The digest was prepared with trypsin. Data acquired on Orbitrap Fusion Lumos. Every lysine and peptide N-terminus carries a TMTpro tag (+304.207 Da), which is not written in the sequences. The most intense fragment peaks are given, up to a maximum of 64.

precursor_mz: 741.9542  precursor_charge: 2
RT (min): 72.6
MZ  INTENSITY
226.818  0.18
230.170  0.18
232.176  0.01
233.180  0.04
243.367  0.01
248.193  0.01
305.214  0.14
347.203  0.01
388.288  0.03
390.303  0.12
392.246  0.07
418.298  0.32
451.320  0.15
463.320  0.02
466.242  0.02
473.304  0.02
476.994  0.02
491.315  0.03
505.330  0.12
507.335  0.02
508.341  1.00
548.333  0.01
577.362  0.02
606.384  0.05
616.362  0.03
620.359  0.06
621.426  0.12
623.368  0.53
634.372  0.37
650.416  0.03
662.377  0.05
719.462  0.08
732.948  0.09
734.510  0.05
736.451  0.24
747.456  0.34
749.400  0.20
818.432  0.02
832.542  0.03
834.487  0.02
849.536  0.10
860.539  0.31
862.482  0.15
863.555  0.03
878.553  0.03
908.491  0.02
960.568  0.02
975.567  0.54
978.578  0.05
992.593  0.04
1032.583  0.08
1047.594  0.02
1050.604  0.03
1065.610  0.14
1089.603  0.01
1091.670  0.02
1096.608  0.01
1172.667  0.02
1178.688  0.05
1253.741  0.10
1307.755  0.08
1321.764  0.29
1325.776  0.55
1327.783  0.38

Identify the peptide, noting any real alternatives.
SVEEILGK
Match confidence: high

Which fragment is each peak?
ion	m/z
y2	508.341
b6	975.567
b4	749.400
b5	862.482
y1	451.320
whole tag	305.214
y3	621.426
precursor-H2O 2+	732.948
b7	1032.583
b1	392.246
b3	620.359
y4	734.510
y6	992.593
y5	863.555
b2	491.315
y7	1091.670
a5	834.487
a2	463.320
b2-H2O	473.304

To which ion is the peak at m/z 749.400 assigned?
That peak, m/z 749.400, is b4: the first 4 residues (SVEE), charge 1+.

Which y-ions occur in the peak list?
y1, y2, y3, y4, y5, y6 and y7.

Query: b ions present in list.
b1, b2, b3, b4, b5, b6 and b7.

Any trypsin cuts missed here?
Zero missed sites.